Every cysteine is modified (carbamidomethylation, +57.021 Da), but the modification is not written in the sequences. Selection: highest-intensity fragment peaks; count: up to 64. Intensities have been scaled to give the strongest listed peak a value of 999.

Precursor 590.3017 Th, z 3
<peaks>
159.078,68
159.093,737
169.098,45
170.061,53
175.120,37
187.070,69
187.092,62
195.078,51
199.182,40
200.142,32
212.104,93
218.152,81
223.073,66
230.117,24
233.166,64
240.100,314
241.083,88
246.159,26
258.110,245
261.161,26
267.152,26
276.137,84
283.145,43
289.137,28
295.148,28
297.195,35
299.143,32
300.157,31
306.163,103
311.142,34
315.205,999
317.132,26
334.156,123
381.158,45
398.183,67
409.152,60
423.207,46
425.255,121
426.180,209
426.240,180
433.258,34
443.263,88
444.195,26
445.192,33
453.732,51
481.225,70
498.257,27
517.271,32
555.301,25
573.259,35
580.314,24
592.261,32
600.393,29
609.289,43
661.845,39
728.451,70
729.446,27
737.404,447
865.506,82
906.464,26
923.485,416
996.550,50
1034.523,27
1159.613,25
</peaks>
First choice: GELFYYMHQQIIAR
Confidence in the match: 0.90
Modified residues: none | Elemental formula: C82H121N21O21S | Calculated monoisotopic mass: 1767.8767 Da | Share of listed intensity explained: 9% | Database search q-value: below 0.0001 | Observed mass: 1767.883 Da
Fragment ions: 865.506 y7, 728.451 y6, 187.070 b2, 159.078 a2, 996.550 y8, 661.845 y10++, 175.120 y1, 433.258 y7++, 300.157 b3, 600.393 y5, 246.159 y2, 1159.613 y9, 580.314 y9++

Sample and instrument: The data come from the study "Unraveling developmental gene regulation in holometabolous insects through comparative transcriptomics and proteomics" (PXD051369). The sample was taken from Bombyx mori. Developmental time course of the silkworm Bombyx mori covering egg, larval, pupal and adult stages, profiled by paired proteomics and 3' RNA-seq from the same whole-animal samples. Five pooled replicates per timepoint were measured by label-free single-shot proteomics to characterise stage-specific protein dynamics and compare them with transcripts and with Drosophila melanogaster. The sample: material: whole animal; time: egg, freshly laid (white); stage: egg. Proteins were digested with trypsin. Fragment spectra were generated by HCD and measured on Orbitrap Exploris 480.